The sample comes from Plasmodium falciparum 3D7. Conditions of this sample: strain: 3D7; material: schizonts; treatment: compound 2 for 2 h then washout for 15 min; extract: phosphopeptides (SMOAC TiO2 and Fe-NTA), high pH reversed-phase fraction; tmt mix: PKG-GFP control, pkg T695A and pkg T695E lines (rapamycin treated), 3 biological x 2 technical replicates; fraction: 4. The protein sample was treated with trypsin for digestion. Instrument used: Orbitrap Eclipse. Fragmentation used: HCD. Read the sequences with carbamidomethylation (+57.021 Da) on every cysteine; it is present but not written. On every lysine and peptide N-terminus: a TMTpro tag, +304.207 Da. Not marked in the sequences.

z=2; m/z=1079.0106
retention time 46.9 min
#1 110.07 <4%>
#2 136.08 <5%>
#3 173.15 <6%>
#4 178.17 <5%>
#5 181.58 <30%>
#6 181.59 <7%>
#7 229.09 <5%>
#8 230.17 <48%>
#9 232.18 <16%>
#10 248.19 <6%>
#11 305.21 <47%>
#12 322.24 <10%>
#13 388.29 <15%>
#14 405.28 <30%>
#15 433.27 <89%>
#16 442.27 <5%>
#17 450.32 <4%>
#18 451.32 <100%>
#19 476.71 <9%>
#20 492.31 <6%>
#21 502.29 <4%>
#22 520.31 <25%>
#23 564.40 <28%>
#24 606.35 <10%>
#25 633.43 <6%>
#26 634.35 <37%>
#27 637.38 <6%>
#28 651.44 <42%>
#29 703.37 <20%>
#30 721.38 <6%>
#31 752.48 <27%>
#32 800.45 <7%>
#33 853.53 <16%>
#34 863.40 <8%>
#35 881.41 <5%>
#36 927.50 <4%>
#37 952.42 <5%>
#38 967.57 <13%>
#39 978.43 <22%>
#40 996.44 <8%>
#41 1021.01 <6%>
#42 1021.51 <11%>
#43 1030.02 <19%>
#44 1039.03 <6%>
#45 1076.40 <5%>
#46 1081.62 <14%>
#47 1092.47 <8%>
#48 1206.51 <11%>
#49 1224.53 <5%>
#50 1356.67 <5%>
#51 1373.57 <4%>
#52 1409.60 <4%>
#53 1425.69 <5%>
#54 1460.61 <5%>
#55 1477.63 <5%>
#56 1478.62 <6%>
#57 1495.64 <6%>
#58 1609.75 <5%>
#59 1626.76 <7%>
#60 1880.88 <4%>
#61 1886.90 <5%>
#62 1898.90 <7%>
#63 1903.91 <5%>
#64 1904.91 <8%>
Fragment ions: 229.09: int NN; 305.21: whole tag; 405.28: a1; 433.27: b1; 451.32: y1; 492.31: a2; 502.29: b2-18; 520.31: b2; 564.40: y2; 606.35: a3; 633.43: y3-18; 634.35: b3; 651.44: y3; 703.37: b4-98; 752.48: y4; 853.53: y5; 863.40: b5-98; 967.57: y6; 978.43: b6-98; 1030.02: precursor-98^2; 1076.40: b6; 1081.62: y7; 1092.47: b7-98; 1206.51: b8-98; 1356.67: y9; 1425.69: y10-98; 1495.64: b11-98; 1626.76: y12-98
ID: QSNS(ph)CDNNTTSLK (confident)
Modifications: phosphorylation on S4; Chemical formula: C71[13C]14H144N21[15N]4O35PS; Theoretical neutral mass: 2156.0066 Da; Error: +0.0 ppm; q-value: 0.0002; Measured neutral mass: 2156.007 Da